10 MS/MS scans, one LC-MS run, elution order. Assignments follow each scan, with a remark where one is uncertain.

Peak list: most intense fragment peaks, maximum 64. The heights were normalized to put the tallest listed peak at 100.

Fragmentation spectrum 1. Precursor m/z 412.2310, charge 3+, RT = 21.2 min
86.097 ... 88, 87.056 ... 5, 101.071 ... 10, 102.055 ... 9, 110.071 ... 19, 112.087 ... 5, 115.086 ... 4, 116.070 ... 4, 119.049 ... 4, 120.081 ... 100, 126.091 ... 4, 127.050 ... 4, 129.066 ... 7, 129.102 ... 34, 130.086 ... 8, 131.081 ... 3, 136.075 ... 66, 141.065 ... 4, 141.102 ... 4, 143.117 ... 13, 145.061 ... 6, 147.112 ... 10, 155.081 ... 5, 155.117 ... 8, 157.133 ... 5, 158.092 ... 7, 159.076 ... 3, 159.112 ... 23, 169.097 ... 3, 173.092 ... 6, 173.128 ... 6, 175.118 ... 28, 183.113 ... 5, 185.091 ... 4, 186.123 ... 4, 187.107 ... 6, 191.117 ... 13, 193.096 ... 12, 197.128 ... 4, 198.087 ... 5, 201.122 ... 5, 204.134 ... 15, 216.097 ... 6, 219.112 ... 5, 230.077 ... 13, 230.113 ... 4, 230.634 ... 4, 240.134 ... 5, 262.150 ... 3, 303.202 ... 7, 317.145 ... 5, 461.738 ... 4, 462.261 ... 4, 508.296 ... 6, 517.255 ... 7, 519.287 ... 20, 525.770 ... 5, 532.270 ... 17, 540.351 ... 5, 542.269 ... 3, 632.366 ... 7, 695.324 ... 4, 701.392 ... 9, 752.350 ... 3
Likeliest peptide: KAVIAGYGD[+57.0215]VGK
P(correct): 70%
Fragment assignments: 147.112 y1 | 204.134 y2 | 303.202 y3 | 532.270 y5 | 752.350 y7 | 540.351 b6 | 129.102 y1-H2O | 130.086 y1-NH3 | 186.123 y2-H2O | 187.107 y2-NH3 | 183.113 b2-NH3 | 141.102 b3-H2O++ | 86.097 imm L/I | 136.075 imm Y

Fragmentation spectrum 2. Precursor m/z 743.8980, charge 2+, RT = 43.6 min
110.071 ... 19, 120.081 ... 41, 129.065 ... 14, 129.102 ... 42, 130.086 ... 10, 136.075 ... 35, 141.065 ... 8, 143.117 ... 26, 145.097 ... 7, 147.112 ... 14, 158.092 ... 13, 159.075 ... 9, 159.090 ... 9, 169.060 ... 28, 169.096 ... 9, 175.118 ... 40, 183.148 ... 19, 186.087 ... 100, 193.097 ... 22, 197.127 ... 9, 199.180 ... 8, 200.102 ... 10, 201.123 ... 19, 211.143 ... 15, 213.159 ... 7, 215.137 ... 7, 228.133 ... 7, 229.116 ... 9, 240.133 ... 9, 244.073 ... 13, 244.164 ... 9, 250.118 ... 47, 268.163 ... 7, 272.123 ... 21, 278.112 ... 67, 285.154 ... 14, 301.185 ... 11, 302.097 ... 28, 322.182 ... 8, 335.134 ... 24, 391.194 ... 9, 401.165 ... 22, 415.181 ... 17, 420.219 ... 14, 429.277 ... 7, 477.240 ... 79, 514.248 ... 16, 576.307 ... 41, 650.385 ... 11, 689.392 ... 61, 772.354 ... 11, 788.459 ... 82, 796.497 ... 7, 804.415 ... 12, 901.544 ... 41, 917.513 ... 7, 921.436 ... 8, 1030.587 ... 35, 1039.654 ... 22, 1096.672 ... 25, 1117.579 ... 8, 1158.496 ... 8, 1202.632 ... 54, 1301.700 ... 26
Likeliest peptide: GQVD[+57.0215]EIVLVGGSTR
P(correct): 90%
Mass error: +1.8 ppm
Cleavages seen: 10 of 13
Protein's organism: Phaeodactylum tricornutum
Fragment assignments: 175.118 y1 | 420.219 y4 | 477.240 y5 | 576.307 y6 | 689.392 y7 | 788.459 y8 | 901.544 y9 | 1030.587 y10 | 1202.632 y11 | 1301.700 y12 | 186.087 b2 | 285.154 b3 | 169.060 b2-NH3 | 158.092 a2 | 213.159 internal IV | 228.133 internal QV | 272.123 internal VD[+57.0215] | 302.097 internal D[+57.0215]E | 401.165 internal VD[+57.0215]E | 415.181 internal D[+57.0215]EI | 514.248 internal VD[+57.0215]EI

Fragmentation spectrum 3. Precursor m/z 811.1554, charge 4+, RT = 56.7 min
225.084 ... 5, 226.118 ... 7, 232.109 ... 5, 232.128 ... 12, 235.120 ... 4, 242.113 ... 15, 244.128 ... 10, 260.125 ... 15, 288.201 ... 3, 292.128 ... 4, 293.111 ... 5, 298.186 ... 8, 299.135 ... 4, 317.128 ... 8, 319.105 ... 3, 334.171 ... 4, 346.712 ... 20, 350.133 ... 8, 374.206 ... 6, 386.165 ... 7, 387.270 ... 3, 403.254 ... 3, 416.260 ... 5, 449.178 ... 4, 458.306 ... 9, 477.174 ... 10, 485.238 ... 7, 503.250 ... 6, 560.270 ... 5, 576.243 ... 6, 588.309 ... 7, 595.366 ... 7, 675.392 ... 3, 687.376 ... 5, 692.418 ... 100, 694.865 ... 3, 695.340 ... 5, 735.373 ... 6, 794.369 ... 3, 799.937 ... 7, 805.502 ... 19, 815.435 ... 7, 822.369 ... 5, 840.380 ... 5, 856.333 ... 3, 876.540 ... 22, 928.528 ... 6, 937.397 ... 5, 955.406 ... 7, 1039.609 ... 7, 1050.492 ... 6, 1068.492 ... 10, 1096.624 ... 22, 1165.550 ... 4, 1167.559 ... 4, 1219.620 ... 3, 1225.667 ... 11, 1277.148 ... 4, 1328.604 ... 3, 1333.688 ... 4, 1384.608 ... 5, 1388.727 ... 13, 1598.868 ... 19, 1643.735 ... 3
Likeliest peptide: [+57.0215]-TTGC[+57.0215]VLDSGDGVSHTVPIYEGYALPHAVIR
P(correct): 70%
Fragment assignments: 288.201 y2 | 387.270 y3 | 458.306 y4 | 595.366 y5 | 298.186 y5++ | 692.418 y6 | 346.712 y6++ | 805.502 y7 | 403.254 y7++ | 876.540 y8 | 1039.609 y9 | 1096.624 y10 | 1225.667 y11 | 1388.727 y12 | 694.865 y12++ | 1598.868 y14 | 799.937 y14++ | 1219.620 y23++ | 1277.148 y24++ | 1333.688 y25++ | 260.125 b2 | 477.174 b4 | 576.243 b5 | 1643.735 b16 | 822.369 b16++ | 675.392 y6-NH3 | 242.113 b2-H2O | 299.135 b3-H2O | 232.128 a2 | 449.178 a4 | 226.118 internal GVS-H2O | 235.120 internal PH | 244.128 internal GVS | 292.128 internal GYA | 293.111 internal YE | 317.128 internal GC[+57.0215]V | 319.105 internal TGC[+57.0215] | 350.133 internal YEG | 374.206 internal PIY | 503.250 internal PIYE | 560.270 internal PIYEG

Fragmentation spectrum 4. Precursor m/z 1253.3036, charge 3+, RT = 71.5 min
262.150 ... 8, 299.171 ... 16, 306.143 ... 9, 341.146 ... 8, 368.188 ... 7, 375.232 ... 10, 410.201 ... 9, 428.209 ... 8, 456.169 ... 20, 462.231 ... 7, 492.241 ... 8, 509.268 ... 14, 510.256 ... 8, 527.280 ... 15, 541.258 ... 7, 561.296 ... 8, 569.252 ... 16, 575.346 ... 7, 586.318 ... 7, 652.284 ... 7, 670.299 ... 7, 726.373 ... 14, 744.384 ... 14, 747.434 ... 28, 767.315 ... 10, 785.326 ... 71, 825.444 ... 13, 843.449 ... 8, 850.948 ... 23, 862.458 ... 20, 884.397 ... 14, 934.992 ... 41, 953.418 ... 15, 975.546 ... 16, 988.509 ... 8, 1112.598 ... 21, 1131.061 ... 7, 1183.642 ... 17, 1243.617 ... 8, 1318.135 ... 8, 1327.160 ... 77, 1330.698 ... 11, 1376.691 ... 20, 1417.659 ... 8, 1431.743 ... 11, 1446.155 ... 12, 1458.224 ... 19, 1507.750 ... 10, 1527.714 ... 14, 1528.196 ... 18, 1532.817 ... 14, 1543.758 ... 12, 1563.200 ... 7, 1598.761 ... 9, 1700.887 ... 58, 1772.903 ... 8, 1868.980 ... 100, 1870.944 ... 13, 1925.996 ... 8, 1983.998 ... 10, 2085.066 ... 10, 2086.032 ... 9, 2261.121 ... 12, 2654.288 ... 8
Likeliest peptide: GSITSVQAVYVPAD[+57.0215]DLTDPAPATTFAHLDATTVLSR
P(correct): 35%
Could also be: GSITSVQAVYVPADD[+57.0215]LTDPAPATTFAHLDATTVLSR (35%)
These differ only in where the modification sits.
Fragment assignments (best match): 262.150 y2 | 375.232 y3 | 575.346 y5 | 747.434 y7 | 862.458 y8 | 975.546 y9 | 1112.598 y10 | 1183.642 y11 | 1330.698 y12 | 1431.743 y13 | 1532.817 y14 | 1700.887 y16 | 850.948 y16++ | 1868.980 y18 | 934.992 y18++ | 1983.998 y19 | 2085.066 y20 | 1327.160 y25++ | 1376.691 y26++ | 1458.224 y27++ | 1507.750 y28++ | 744.384 b8 | 843.449 b9 | 1318.135 y25-H2O++ | 1598.761 y30-NH3++ | 428.209 b5-H2O | 527.280 b6-H2O | 726.373 b8-H2O | 825.444 b9-H2O | 988.509 b10-H2O | 299.171 internal VQA | 341.146 internal PAD[+57.0215] | 456.169 internal PAD[+57.0215]D | 462.231 internal QAVY | 569.252 internal PAD[+57.0215]DL | 670.299 internal PAD[+57.0215]DLT

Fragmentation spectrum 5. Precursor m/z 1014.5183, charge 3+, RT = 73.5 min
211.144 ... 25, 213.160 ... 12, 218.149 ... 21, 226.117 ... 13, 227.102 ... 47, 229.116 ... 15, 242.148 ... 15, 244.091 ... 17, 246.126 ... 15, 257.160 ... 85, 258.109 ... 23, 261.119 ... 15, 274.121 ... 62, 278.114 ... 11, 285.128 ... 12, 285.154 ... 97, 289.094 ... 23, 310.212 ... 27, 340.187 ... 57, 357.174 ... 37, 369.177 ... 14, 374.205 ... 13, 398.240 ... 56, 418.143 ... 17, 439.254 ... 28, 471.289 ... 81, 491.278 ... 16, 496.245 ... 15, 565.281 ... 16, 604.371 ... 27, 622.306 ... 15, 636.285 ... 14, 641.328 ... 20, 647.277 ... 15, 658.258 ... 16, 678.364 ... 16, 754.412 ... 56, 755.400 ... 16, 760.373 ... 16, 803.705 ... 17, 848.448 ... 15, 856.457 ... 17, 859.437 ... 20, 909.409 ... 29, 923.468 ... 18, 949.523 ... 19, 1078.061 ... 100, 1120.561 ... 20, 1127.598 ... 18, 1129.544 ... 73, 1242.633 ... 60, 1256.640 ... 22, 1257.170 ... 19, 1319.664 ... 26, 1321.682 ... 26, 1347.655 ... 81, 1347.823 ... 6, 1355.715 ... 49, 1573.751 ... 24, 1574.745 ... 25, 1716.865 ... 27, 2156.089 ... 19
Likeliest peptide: IC[+57.0215]QESGLVPIVEPEILIDGTHDLATTAK and a sodium ion in place of a proton (+21.982 Da), position not fixed by the fragments
P(correct): 40%
Fragment assignments: 218.149 y2 | 491.278 y5 | 604.371 y6 | 856.457 y8 | 1129.544 y11 | 565.281 y11++ | 1242.633 y12 | 1355.715 y13 | 678.364 y13++ | 1716.865 y16 | 923.468 y17++ | 1078.061 y20++ | 1127.598 y21++ | 274.121 b2 | 1573.751 b14 | 658.258 b6-NH3 | 246.126 a2 | 310.212 internal LVP | 439.254 internal PIVE | 1574.745 b14 iso1

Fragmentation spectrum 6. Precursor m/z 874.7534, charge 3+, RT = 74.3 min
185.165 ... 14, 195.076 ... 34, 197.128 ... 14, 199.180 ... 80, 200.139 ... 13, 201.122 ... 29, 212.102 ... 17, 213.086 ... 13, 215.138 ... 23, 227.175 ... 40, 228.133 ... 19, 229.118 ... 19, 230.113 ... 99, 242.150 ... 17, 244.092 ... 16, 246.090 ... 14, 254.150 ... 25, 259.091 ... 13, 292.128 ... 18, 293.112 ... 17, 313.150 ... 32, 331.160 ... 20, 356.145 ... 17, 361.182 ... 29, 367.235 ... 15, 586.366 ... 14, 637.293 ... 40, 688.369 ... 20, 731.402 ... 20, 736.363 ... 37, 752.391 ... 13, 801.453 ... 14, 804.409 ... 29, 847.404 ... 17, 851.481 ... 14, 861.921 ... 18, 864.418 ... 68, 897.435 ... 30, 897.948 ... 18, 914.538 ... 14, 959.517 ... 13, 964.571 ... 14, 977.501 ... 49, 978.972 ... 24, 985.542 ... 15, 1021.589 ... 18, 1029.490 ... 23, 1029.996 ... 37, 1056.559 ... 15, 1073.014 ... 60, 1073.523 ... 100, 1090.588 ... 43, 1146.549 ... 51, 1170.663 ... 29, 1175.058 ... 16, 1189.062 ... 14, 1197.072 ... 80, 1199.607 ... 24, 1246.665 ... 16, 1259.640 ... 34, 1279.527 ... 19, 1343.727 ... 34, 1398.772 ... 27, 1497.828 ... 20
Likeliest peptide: TQTFSTYADNQPGVLIQVFEGER with a sodium ion in place of a proton (+21.982 Da); the site is not settled
P(correct): 90%
Protein's organism: Phaeodactylum tricornutum
Fragment assignments: 361.182 y3 | 637.293 y5 | 736.363 y6 | 864.418 y7 | 977.501 y8 | 1090.588 y9 | 1246.665 y11 | 1343.727 y12 | 861.921 y15++ | 897.435 y16++ | 978.972 y17++ | 1029.490 y18++ | 1073.014 y19++ | 1146.549 y20++ | 1197.072 y21++ | 230.113 b2 | 331.160 b3 | 1279.527 b11 | 212.102 b2-H2O | 213.086 b2-NH3 | 313.150 b3-H2O | 199.180 internal LI-CO | 200.139 internal QV-CO | 227.175 internal LI | 228.133 internal QV | 242.150 internal IQ | 254.150 internal PGV | 367.235 internal PGVL | 1029.996 y18++ iso1 | 1073.523 y19++ iso1

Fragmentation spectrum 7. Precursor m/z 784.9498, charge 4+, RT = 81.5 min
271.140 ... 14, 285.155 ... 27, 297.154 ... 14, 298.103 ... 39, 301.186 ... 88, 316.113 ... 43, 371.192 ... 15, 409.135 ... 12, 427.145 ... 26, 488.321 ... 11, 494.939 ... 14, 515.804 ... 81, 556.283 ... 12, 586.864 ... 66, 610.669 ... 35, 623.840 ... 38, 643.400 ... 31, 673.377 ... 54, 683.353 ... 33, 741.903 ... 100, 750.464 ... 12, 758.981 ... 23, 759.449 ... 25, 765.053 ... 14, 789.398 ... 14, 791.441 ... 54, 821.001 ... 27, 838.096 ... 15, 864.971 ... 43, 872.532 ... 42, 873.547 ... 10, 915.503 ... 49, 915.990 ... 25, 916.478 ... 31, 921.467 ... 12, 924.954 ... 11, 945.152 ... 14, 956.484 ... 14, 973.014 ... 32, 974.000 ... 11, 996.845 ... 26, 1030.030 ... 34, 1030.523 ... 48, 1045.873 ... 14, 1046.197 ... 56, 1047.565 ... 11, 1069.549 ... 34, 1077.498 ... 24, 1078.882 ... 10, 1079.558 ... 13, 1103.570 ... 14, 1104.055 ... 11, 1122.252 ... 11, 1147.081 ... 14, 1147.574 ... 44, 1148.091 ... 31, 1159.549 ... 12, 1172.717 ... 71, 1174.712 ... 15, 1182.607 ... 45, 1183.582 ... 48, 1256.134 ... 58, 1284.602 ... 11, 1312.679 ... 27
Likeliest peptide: NDEELNKLLGGVTIAAGGVLPNIH[+57.0215]AILLPK
P(correct): 20%
Could also be: NDEELNKLLGGVTIAAGGVLPNIHAILLPK[+57.0215] (5%)
These differ only in where the modification sits.
Fragment assignments (best match): 1172.717 y10 | 586.864 y10++ | 643.400 y11++ | 821.001 y16++ | 956.484 b8 | 1069.549 b9 | 1183.582 b11 | 683.353 b13-H2O++ | 1079.558 b22-H2O++

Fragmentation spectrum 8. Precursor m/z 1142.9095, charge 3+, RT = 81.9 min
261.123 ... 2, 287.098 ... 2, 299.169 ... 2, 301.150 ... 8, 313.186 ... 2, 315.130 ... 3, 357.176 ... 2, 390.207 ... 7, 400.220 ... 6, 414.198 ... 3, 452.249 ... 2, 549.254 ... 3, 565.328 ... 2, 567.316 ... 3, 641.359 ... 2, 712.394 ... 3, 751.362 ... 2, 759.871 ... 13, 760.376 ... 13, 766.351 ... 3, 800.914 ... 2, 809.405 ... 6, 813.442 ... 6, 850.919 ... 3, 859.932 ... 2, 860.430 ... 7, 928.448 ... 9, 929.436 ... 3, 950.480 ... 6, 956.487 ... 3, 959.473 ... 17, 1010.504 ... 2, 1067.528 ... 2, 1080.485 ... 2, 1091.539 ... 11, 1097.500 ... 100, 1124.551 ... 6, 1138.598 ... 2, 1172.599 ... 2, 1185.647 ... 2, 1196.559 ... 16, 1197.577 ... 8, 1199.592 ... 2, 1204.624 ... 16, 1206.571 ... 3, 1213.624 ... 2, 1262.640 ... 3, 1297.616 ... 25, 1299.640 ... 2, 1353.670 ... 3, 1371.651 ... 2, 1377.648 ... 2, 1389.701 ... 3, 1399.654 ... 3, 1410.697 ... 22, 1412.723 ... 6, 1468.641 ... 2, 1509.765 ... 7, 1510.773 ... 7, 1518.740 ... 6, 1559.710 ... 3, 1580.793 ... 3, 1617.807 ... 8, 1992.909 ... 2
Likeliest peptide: KLIND[+57.0215]ATDYLGQEVTQAVITVPAYFNDSQR
P(correct): 40%
Could also be: [+57.0215]-KLINDATDYLGQEVTQAVITVPAYFNDSQR (10%); K[+57.0215]LINDATDYLGQEVTQAVITVPAYFNDSQR (10%)
These differ only in where the modification sits.
Fragment assignments (best match): 390.207 y3 | 766.351 y6 | 1097.500 y9 | 549.254 y9++ | 1196.559 y10 | 1297.616 y11 | 1410.697 y12 | 1509.765 y13 | 1580.793 y14 | 641.359 b5 | 712.394 b6 | 813.442 b7 | 1091.539 b9 | 1204.624 b10 | 1389.701 b12 | 1518.740 b13 | 759.871 b13++ | 1617.807 b14 | 809.405 b14++ | 859.932 b15++ | 959.473 b17++ | 1080.485 y9-NH3 | 1010.504 y18-H2O++ | 751.362 b13-NH3++ | 850.919 b15-H2O++ | 950.480 b17-H2O++ | 1510.773 b27-NH3++ | 287.098 internal ND[+57.0215] | 299.169 internal LGQ | 301.150 internal TQA | 315.130 internal GQE | 357.176 internal QEV | 400.220 internal VTQA | 414.198 internal GQEV | 760.376 b13++ iso1

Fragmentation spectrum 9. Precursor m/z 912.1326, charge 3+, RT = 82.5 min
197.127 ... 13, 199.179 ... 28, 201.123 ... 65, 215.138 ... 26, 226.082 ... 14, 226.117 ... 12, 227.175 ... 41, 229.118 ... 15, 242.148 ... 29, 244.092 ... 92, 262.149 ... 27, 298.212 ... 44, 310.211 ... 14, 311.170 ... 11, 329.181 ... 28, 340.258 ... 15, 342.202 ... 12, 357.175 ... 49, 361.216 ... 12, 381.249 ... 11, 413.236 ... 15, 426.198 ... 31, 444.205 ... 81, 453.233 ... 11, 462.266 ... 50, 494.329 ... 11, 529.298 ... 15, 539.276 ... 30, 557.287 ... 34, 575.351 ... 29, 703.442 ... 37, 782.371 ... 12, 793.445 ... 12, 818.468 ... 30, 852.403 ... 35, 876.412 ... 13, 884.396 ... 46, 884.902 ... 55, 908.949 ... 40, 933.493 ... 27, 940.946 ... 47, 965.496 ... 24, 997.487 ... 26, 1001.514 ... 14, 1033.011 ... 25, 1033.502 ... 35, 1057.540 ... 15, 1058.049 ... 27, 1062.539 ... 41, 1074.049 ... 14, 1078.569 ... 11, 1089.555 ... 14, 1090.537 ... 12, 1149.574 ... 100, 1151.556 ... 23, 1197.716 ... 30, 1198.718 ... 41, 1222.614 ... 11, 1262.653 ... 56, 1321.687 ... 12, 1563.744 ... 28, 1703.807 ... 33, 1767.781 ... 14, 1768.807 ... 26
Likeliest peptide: SLQDIIAILGM[+15.9949]D[+57.0215]ELSEDDKLTVSR
P(correct): 35%
Could also be: SLQDIIAILGM[+15.9949]DE[+57.0215]LSEDDKLTVSR (35%)
These differ only in where the modification sits.
Fragment assignments (best match): 262.149 y2 | 361.216 y3 | 462.266 y4 | 575.351 y5 | 703.442 y6 | 818.468 y7 | 933.493 y8 | 1062.539 y9 | 1149.574 y10 | 1262.653 y11 | 1563.744 y13 | 782.371 y13++ | 1767.781 y15 | 884.396 y15++ | 940.946 y16++ | 997.487 y17++ | 1033.011 y18++ | 1089.555 y19++ | 201.123 b2 | 329.181 b3 | 444.205 b4 | 557.287 b5 | 1703.807 y15-CH4SO | 852.403 y15-CH4SO++ | 908.949 y16-CH4SO++ | 311.170 b3-H2O | 426.198 b4-H2O | 539.276 b5-H2O | 529.298 a5 | 197.127 internal LT-H2O | 199.179 internal II-CO | 215.138 internal LT | 227.175 internal II | 229.118 internal DI | 242.148 internal LQ | 244.092 internal QD | 298.212 internal IIA | 342.202 internal DII | 357.175 internal LQD | 413.236 internal DIIA | 884.902 y15++ iso1

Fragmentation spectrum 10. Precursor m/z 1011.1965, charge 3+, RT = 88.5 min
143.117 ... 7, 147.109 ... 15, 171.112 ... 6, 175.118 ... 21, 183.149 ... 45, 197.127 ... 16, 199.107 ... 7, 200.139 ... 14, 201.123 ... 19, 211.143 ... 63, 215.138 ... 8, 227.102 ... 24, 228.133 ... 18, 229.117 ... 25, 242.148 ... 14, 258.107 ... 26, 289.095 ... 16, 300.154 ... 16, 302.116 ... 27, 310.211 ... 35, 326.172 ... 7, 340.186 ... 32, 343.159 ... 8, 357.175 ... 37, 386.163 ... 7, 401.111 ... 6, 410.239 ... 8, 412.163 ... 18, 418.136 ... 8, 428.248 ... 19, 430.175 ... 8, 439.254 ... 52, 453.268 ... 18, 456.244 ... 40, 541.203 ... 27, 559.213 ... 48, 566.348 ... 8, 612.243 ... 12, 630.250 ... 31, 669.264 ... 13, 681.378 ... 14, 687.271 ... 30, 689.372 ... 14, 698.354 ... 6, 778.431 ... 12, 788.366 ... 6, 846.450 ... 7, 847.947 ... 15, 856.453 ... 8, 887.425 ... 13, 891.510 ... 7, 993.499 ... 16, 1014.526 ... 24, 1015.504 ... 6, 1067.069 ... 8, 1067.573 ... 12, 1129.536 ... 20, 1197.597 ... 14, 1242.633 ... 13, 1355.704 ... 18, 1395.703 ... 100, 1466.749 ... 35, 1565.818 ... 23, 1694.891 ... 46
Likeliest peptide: [+27.9949]-IC[+57.0215]QEAGLVPIVEPEILIDGTHDLATTAK
P(correct): 40%
Fragment assignments: 147.109 y1 | 856.453 y8 | 1014.526 y10 | 1129.536 y11 | 1242.633 y12 | 1355.704 y13 | 1694.891 y16 | 847.947 y16++ | 1067.069 y20++ | 302.116 b2 | 430.175 b3 | 559.213 b4 | 630.250 b5 | 687.271 b6 | 200.139 y2-H2O | 201.123 y2-NH3 | 412.163 b3-H2O | 541.203 b4-H2O | 612.243 b5-H2O | 669.264 b6-H2O | 242.148 internal AGL | 258.107 internal EAG | 300.154 internal DLA | 310.211 internal LVP | 340.186 internal PEI | 386.163 internal QEAG | 418.136 internal C[+57.0215]QE | 439.254 internal PIVE | 453.268 internal PEIL | 566.348 internal PEILI | 681.378 internal PEILID | 1067.573 y20++ iso1

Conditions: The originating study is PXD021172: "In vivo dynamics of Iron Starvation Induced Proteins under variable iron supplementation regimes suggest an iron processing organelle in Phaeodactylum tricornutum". The sample derives from Phaeodactylum tricornutum. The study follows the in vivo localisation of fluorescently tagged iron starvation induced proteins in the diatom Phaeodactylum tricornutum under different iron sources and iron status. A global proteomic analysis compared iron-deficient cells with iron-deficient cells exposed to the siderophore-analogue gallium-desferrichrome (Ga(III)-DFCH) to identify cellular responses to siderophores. Conditions of this sample: material: cells. Digestion: trypsin. Spectrometer: Q Exactive Plus.